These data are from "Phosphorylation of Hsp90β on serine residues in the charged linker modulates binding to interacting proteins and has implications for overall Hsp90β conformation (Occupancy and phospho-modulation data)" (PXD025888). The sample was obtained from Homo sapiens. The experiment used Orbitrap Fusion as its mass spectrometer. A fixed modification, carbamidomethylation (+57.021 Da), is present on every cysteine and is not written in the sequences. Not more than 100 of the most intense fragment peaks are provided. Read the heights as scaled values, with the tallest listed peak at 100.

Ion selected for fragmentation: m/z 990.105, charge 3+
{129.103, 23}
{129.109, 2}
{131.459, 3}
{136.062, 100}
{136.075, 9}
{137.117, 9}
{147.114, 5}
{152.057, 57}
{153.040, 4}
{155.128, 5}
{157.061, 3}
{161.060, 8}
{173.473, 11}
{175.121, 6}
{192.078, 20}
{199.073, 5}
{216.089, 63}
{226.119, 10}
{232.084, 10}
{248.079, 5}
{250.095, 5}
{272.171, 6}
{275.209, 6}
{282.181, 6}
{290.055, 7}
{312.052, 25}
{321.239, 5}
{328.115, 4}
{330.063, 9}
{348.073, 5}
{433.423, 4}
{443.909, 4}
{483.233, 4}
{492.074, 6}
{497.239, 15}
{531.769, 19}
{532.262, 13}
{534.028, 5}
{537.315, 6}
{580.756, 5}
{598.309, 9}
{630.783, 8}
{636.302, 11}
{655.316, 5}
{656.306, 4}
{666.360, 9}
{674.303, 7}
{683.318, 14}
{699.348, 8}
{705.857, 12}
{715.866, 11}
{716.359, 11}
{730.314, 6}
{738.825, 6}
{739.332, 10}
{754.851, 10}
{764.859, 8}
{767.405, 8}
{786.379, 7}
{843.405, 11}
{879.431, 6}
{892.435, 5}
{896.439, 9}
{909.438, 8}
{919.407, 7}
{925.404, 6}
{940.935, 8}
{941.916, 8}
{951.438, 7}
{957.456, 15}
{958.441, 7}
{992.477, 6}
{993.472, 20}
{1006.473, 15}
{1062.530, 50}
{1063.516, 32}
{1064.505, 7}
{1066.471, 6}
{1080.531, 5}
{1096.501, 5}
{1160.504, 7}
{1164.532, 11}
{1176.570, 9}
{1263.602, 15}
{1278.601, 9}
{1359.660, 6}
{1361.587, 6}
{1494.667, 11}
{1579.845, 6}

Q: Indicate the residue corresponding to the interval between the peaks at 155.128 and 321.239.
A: The gap comes to 166.111. The residue that fits is arginine (R) with a heavy SILAC label, residue mass 166.109.

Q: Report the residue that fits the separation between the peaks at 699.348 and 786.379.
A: The interval measures 87.031 and matches serine (S), residue mass 87.032.

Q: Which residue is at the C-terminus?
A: Lysine, symbol K.

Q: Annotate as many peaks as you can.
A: y1 155.128, y2 321.239, y4 537.315, y5 666.360, y6 767.405, y7 896.439, y9 1160.504, y9++ 580.756, y11 1361.587, b5 598.309, b6 699.348, b7 786.379, b8 843.405, b9 1006.473, b10 1063.516, b10++ 532.262, b11 1164.532, b12 1278.601, b13++ 683.318, b14 1494.667, y1-H2O 137.117, y7-NH3 879.431, y8-H3PO4++ 483.233, y9-H3PO4 1062.530, y9-H3PO4++ 531.769, y10-H3PO4 1176.570, y11-H3PO4 1263.602, b12-H2O++ 630.783, b13-H2O++ 674.303, b14-H2O++ 738.825, b14-NH3++ 739.332, p-H3PO4+++ 957.456, imm Y 136.075, b10 isotope 1064.505

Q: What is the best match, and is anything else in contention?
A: R(+10.01)GPNYTSGYGTNSELSNPS(+79.97)ETESER(+10.01)K(+8.01) (firm, 98%)

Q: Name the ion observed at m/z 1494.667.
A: Ion b14 is the peak at m/z 1494.667: the first 14 residues (RGPNYTSGYGTNSE), charge 1+.

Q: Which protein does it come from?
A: RNA-binding protein FXR1 (FXR1, P51114), residues 391 to 416.